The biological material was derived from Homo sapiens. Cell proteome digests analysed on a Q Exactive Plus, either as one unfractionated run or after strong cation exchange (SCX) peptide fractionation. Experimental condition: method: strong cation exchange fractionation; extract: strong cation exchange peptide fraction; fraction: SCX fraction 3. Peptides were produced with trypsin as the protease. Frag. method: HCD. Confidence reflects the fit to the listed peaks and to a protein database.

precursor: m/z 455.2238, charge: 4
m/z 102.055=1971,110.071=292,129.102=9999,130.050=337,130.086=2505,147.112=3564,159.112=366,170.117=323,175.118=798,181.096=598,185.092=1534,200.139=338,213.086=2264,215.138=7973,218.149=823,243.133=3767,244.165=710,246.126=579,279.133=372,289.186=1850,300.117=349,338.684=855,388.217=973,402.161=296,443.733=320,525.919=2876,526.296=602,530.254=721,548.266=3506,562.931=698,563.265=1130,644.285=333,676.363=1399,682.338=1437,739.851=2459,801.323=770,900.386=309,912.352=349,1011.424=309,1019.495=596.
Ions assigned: 102.055 [E immonium]; 129.102 [y1-H2O+]; 130.086 [y1-NH3+]; 147.112 [y1+]; 185.092 [internal PD-CO]; 200.139 [y2-H2O+]; 213.086 [internal PD]; 215.138 [a2+]; 218.149 [y2+]; 243.133 [b2+]; 246.126 [y5++]; 289.186 [y3+]; 300.117 [internal PDS]; 338.684 [y7++]; 388.217 [y8++]; 443.733 [y9-H2O++]; 525.919 [y15+++]; 530.254 [y6-H2O+]; 548.266 [y6+]; 676.363 [y7+]; 682.338 [y13++]; 739.851 [y14++]; 1019.495 [y10+]
Possible sequences:
* IEPDSEKDEVKGSDAAK (prob. 99%)
Mods: none
Theoretical neutral mass: 1816.8691 Da
Matched intensity: 86%
Protein's organism: Homo sapiens